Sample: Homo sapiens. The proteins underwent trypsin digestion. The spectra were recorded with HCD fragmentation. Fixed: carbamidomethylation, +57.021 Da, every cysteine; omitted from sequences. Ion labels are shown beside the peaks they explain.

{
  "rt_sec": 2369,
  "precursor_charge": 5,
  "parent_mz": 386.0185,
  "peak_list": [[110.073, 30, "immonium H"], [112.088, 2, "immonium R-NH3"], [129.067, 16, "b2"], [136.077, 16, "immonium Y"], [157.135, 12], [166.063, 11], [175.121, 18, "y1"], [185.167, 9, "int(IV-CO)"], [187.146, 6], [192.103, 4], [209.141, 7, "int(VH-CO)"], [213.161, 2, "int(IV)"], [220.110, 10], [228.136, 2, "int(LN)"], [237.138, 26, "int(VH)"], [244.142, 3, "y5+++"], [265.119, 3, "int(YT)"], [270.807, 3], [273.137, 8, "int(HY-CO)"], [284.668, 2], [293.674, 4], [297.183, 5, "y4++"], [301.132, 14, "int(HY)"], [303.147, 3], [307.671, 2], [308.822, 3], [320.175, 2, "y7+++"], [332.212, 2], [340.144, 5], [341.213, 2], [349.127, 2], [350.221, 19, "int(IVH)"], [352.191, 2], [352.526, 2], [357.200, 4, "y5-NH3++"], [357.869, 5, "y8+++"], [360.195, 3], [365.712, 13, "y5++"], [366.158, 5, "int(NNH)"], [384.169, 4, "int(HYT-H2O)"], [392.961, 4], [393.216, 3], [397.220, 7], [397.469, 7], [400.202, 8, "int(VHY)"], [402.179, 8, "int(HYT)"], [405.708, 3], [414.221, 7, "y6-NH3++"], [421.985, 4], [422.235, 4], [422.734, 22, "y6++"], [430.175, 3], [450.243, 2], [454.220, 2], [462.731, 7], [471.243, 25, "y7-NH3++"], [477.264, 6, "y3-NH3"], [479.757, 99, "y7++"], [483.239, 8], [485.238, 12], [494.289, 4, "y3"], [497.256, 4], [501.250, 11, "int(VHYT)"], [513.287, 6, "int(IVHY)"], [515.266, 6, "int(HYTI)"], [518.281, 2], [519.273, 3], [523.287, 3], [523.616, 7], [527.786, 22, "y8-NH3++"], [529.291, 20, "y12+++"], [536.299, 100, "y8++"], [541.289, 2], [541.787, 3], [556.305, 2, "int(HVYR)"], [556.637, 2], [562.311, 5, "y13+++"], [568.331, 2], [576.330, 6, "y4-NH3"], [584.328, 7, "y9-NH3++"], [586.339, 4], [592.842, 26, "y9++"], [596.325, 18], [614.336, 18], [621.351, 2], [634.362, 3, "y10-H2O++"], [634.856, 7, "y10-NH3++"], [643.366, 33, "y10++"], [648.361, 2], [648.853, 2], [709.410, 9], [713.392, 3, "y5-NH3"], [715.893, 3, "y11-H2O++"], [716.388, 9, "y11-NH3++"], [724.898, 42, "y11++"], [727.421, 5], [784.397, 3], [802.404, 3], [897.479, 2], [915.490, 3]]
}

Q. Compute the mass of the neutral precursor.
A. From (m/z − 1.00728) × 5 we get 1925.056 Da.

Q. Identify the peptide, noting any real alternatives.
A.
1. GAIVHYTILNNHVYRR, firm, 99%

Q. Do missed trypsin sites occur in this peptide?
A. Missed sites: 1, after R15.